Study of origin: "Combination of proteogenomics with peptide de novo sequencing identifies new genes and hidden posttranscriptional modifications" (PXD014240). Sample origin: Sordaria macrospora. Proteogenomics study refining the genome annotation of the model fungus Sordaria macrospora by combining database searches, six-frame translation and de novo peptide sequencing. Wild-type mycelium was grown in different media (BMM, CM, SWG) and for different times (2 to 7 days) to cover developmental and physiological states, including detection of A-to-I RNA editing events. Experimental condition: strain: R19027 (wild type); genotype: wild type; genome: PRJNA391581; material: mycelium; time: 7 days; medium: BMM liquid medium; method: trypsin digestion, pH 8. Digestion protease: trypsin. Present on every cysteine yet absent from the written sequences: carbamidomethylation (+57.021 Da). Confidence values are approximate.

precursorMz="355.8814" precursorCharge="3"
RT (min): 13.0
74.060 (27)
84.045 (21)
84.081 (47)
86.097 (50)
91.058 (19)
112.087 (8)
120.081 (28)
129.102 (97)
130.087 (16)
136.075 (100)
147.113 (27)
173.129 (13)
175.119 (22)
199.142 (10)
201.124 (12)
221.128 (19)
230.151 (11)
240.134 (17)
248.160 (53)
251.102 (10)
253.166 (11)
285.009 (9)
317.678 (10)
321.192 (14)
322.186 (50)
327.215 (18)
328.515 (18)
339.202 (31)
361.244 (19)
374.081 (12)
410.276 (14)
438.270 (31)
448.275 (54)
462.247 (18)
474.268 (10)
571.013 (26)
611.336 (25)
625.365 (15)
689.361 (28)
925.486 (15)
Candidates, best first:
* QKVVYSLTK	99%
Formula: C49H84N12O14
Monoisotopic mass: 1064.6230 Da
Error: -0.6 ppm
Matched intensity: 67%
Bonds covered: 5 of 8
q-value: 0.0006
Source protein: 40S ribosomal protein S18 (SMACR_01909, A0A8S8ZZK7)
Protein positions: 26-34
Taxon: Sordaria macrospora
Observed mass: 1064.622 Da
Residues the ladder does not order: Q1-V4
Ion assignments: 147.113 = y1 | 74.060 = y1^2+ | 248.160 = y2 | 361.244 = y3 | 448.275 = y4 | 611.336 = y5 | 129.102 = y1-18 | 130.087 = y1-17 | 230.151 = y2-18 | 240.134 = b2-17 | 120.081 = b2-18^2+ | 339.202 = b3-17 | 438.270 = b4-17 | 173.129 = int(SL-28) | 199.142 = int(VV) | 201.124 = int(SL) | 251.102 = int(YS) | 84.045 = immonium Q-17 | 84.081 = immonium K-17 | 86.097 = immonium L/I | 136.075 = immonium Y